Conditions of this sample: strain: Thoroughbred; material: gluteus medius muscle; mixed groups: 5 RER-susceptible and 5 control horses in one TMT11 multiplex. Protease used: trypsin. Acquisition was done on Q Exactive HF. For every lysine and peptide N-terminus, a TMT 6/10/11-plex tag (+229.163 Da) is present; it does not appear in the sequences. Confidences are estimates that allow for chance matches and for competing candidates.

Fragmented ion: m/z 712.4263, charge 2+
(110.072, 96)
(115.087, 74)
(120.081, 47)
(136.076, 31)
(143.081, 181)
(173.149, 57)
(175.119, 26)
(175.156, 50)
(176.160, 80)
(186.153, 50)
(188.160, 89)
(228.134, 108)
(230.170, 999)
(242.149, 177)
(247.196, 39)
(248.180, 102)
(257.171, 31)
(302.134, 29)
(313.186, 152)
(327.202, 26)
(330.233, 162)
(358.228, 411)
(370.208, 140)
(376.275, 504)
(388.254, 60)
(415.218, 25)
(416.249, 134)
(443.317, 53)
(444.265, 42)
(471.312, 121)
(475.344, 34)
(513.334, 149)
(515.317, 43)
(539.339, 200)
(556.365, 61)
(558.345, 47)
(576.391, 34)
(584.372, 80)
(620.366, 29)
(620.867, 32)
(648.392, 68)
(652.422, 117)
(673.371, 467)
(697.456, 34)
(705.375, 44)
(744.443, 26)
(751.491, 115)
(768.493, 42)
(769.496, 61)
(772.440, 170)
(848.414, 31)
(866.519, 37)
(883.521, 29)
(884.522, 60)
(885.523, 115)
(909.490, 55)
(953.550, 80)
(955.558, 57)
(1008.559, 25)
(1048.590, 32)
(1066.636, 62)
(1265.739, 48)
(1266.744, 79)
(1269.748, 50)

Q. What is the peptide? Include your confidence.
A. QISDVLYK (confidence 99%)

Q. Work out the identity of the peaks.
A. 230.170 (whole tag); 376.275 (y1); 673.371 (b4); 358.228 (b1); 539.339 (y2); 772.440 (b5); 330.233 (a1); 471.312 (b2); 652.422 (y3); 751.491 (y4); 885.523 (b6); 953.550 (y6); 1066.636 (y7); 443.317 (a2); 558.345 (b3); 866.519 (y5); 1048.590 (b7); 136.076 (imm. Y); 302.134 (int(SDV)); 744.443 (a5); 415.218 (int(ISDV))

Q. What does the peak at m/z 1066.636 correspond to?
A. mz=1066.636; ion=y7; description=the last 7 residues (ISDVLYK), charge 1+

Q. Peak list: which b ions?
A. b1, b2, b3, b4, b5, b6 and b7.

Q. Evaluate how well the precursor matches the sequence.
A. The theoretical value, m/z 712.4317, yields a relative error of -7.6 ppm.

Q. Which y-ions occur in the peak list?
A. y1, y2, y3, y4, y5, y6 and y7.